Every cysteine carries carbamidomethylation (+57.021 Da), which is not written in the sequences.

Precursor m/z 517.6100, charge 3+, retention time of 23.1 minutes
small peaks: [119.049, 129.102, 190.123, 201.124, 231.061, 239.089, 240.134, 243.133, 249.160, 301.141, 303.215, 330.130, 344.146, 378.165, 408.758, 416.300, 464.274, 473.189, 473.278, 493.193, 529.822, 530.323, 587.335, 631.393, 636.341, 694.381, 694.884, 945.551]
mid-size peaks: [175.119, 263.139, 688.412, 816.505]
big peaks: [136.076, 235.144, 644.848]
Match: YVDDIEKGNTIKR
Estimated confidence: leaning, 80%
Lower-ranked matches: YVDDIQ(deam)KGNTIKR (doubtful, 10%)
More than one sequence is compatible with the scan.
Peak annotations (first sequence): 175.119 [y(1)], 303.215 [y(2)], 416.300 [y(3)], 631.393 [y(5)], 688.412 [y(6)], 816.505 [y(7)], 408.758 [y(7)^2], 945.551 [y(8)], 473.278 [y(8)^2], 529.822 [y(9)^2], 587.335 [y(10)^2], 644.848 [y(11)^2], 694.381 [y(12)^2], 263.139 [b(2)], 378.165 [b(3)], 493.193 [b(4)], 464.274 [y(8)-H2O^2], 636.341 [y(11)-NH3^2], 235.144 [a(2)], 231.061 [internal DD], 243.133 [internal IE], 330.130 [internal VDD], 344.146 [internal DDI], 473.189 [internal DDIE], 136.076 [imm(Y)], 530.323 [y(9)^2 iso1], 694.884 [y(12)^2 iso1]

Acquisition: Origin (species): Homo sapiens. The digest was prepared with trypsin. MS/MS fragmentation: HCD.